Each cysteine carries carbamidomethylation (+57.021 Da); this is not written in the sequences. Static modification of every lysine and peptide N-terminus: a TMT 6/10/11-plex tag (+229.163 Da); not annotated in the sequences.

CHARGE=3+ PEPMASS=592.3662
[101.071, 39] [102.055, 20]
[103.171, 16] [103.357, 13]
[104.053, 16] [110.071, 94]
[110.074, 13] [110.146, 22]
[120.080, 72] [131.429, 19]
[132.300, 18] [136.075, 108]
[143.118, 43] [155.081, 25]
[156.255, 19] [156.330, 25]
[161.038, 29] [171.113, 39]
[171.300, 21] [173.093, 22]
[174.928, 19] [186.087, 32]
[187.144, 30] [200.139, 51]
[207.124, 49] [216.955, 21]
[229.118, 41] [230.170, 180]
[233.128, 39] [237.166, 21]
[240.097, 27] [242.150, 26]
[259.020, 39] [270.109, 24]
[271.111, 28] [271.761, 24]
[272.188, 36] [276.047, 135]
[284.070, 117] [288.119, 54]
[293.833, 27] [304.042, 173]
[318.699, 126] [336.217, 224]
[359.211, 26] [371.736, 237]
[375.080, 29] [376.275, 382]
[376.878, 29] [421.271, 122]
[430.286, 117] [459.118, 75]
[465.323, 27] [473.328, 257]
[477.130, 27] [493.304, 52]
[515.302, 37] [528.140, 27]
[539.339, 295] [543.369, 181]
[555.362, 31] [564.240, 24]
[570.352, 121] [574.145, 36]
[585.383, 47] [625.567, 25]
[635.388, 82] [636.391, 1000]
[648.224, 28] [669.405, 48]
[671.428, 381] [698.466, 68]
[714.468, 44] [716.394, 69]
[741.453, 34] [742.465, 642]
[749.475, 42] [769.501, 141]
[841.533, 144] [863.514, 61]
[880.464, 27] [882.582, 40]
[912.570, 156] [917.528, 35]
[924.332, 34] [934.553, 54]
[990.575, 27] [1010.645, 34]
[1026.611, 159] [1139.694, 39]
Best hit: SLLQAVANLPYK [0.99]
Modified residues: only the fixed ones
Formula: C77[13C]8H141N17[15N]2O21
Mass error: +0.5 ppm
Share of listed intensity explained: 55%
Bond coverage: 10 of 11
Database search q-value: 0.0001
Protein match: Collagen type XII alpha 1 chain (COL12A1, A0ABI7XGY5)
Location: 1261-1272
Ion assignments:
101.071	immonium Q
136.075	immonium Y
143.118	int AV-CO
171.113	int AV
186.087	int AN
230.170	intact tag
242.150	int LQ
318.699	y3^2
376.275	y1
430.286	b2
539.339	y2
543.369	b3
636.391	y3
671.428	b4
714.468	a5
742.465	b5
749.475	y4
841.533	b6
863.514	y5
912.570	b7
917.528	y6-NH3
934.553	y6
1026.611	b8
1139.694	b9

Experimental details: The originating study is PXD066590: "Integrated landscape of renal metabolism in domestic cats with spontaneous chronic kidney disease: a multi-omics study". The sample analysed here came from Felis catus. Sample conditions: material: kidney medulla. Protein cleavage by trypsin. Spectrometer: Orbitrap Fusion Lumos.